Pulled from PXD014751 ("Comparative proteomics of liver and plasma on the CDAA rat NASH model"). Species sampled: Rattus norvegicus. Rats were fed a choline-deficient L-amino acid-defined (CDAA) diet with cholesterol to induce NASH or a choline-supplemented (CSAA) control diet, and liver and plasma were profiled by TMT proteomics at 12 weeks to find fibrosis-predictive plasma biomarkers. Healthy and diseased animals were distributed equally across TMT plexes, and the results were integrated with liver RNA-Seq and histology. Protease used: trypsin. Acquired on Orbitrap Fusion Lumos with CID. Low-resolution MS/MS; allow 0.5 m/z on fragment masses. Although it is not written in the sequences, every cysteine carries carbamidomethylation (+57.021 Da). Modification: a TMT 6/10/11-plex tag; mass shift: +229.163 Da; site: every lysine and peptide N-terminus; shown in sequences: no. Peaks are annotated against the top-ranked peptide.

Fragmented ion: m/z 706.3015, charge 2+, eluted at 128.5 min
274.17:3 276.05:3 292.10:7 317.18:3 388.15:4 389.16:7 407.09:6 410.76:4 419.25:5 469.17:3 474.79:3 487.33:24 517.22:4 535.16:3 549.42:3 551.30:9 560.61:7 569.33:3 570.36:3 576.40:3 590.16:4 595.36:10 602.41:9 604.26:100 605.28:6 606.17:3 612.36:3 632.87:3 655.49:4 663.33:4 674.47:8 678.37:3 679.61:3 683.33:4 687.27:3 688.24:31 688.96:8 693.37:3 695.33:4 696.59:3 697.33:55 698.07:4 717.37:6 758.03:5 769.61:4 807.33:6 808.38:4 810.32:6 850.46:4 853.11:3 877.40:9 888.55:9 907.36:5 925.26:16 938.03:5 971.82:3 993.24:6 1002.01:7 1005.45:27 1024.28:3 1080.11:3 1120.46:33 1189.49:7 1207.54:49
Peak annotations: 292.10 [y2], 407.09 [y3], 535.16 [y4], 695.33 [y5], 810.32 [y6], 925.26 [y7], 1024.28 [y8], 317.18 [b1], 388.15 [b2], 487.33 [b3], 602.41 [b4], 717.37 [b5], 877.40 [b6], 1005.45 [b7], 1120.46 [b8], 1207.54 [b9], 274.17 [y2-H2O], 389.16 [y3-H2O], 517.22 [y4-H2O], 907.36 [y7-H2O], 1189.49 [b9-H2O], 697.33 [precursor-H2O++]
Sequence: SAVDDCQDSW
Confidence: very strong, 99%
Modifications: only the fixed ones
Molecular formula: C55[13C]4H87N14[15N]O23S
Mass error: -2.8 ppm
Share of listed intensity explained: 48%
Cleavages seen: 9 of 9
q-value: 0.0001
Neutral mass: 1410.588 Da
Cleavage: one end was not made by the enzyme
Order not fixed by the main ion series: none